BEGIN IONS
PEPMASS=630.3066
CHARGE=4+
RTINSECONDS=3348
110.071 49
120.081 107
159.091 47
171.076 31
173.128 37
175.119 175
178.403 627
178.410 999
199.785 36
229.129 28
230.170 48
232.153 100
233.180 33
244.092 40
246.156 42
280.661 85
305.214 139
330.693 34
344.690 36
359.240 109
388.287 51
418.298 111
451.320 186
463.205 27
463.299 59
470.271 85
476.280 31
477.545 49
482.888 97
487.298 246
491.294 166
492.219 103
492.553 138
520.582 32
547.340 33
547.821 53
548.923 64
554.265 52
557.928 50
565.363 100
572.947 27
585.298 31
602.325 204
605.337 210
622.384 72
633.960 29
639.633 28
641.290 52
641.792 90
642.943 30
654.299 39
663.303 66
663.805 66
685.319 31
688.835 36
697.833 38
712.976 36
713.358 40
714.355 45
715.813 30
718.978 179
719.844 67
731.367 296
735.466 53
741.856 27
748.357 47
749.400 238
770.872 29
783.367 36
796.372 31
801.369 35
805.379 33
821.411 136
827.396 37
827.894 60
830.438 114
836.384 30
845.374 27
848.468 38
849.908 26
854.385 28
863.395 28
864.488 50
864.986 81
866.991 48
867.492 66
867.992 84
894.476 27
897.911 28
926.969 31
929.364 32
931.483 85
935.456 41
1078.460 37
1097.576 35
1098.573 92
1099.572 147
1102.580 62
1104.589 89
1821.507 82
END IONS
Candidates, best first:
- [+304.2071]-WNTDNTLGTEITVEDQLAR, carrying a calcium ion in place of two protons (+37.947 Da) at an undetermined site (prob. 0.90)
Protein match: Non-selective voltage-gated ion channel VDAC1 (VDAC1, P21796)
Position in protein: 75-93
Protein's organism: Homo sapiens
Fragment assignments:
* 175.12 = y1
* 246.16 = y2
* 359.24 = y3
* 487.30 = y4
* 602.33 = y5
* 731.37 = y6
* 830.44 = y7
* 931.48 = y8
* 685.32 = y12^2
* 741.86 = y13^2
* 491.29 = b1
* 605.34 = b2
* 821.41 = b4
* 935.46 = b5
* 229.13 = y2-NH3
* 470.27 = y4-NH3
* 585.30 = y5-NH3
* 713.36 = y6-H2O
* 897.91 = y16-H2O^2
* 463.30 = a1
* 159.09 = W immonium
* 305.21 = cleaved tag

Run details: Taxonomy: Homo sapiens. Digested with trypsin. Note that the data were acquired on Orbitrap Fusion Lumos with HCD fragmentation.